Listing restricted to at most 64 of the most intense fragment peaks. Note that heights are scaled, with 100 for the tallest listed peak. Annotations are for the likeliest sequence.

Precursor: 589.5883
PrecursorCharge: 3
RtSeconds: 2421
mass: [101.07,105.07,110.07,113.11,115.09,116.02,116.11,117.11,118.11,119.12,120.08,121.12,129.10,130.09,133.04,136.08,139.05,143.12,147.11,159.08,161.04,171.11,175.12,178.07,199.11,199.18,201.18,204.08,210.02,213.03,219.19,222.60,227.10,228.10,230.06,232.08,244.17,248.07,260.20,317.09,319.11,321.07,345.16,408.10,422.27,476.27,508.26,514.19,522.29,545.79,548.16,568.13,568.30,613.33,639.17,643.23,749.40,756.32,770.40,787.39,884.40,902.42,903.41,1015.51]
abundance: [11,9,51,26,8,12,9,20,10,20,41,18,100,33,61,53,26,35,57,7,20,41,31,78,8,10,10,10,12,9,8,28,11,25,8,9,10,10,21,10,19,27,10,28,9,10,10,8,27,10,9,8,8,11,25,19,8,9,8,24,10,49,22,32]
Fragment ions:
110.07 H immonium
129.10 y1-H2O
130.09 y1-NH3
133.04 a1
147.11 y1
260.20 y2
319.11 SC(cam)A internal
321.07 b2
345.16 C(cam)AL internal
408.10 b3
476.27 y4
508.26 y9(2+)
568.13 b4
613.33 y5
639.17 b5
787.39 y7
884.40 y8-H2O
902.42 y8
1015.51 y9
Top hit: C(cam)C(cam)SC(cam)ALLDSSHSELK
Conf.: secure, 99%
Runners-up: none in contention
Modifications: carbamidomethylation on C1, carbamidomethylation on C2 and carbamidomethylation on C4
Chemical formula: C69H115N21O27S3
Matched intensity: 43%
Cleavages seen: 11 of 14
Species: Homo sapiens
Measured neutral mass: 1765.743 Da
Order taken from the database: S12-E13

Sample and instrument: The sample under study is from Homo sapiens. Sample conditions: material: colon tissue; method: LC-MS/MS, Q Exactive HF. The data were collected using HCD fragmentation.